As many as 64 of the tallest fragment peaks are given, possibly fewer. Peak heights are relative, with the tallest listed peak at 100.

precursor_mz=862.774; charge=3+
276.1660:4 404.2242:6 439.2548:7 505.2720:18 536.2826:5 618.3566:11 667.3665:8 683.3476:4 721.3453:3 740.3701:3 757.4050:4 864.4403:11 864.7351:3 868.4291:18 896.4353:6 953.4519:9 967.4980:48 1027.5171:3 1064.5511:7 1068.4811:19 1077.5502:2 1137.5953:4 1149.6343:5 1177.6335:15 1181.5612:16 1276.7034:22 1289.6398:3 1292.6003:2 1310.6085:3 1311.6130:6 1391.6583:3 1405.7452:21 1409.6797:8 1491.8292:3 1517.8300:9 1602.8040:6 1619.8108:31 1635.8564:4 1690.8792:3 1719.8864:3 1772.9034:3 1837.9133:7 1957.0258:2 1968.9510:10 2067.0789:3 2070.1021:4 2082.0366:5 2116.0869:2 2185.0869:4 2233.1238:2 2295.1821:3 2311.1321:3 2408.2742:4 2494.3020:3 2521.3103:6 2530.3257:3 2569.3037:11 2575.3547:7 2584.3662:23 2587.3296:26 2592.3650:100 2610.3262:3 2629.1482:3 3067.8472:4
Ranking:
#1 DGHLLFGQVPLVEIDGM[+15.9949]MLTQTR	moderate
#2 DGHLLFGQVPLVEIDGMM[+15.9949]LTQTR	very low
The doubt is over which residue is modified.
Protein: Glutathione S-transferase A4 (Gsta4, P24472); Location: 47-69; Protein's organism: Mus musculus
Peaks accounted for, taking the likeliest candidate: 276.1660 -> y_2, 404.2242 -> y_3, 505.2720 -> y_4, 618.3566 -> y_5, 896.4353 -> y_7, 953.4519 -> y_8, 1068.4811 -> y_9, 1181.5612 -> y_10, 1310.6085 -> y_11, 1409.6797 -> y_12, 1619.8108 -> y_14, 536.2826 -> b_5, 683.3476 -> b_6, 740.3701 -> b_7, 868.4291 -> b_8, 967.4980 -> b_9, 1064.5511 -> b_10, 1177.6335 -> b_11, 1276.7034 -> b_12, 1405.7452 -> b_13, 1690.8792 -> b_16, 1837.9133 -> b_17, 1968.9510 -> b_18, 2082.0366 -> b_19, 2311.1321 -> b_21, 1292.6003 -> y_11-H2O, 1391.6583 -> y_12-H2O, 1149.6343 -> a_11, 439.2548 -> internal PLVE, 667.3665 -> internal PLVEID

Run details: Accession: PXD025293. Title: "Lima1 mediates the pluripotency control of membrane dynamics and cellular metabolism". Sample: Mus musculus. Conditions of this sample: treatment: proximity-dependent biotinylation of Lima1 interactors; extract: anti-biotin antibody enrichment of biotinylated peptides. The enzyme used for digestion was trypsin. The mass spectrometer used for acquisition was timsTOF Pro. Processing: isotope clusters collapsed and converted to charge 1; other peaks left as measured.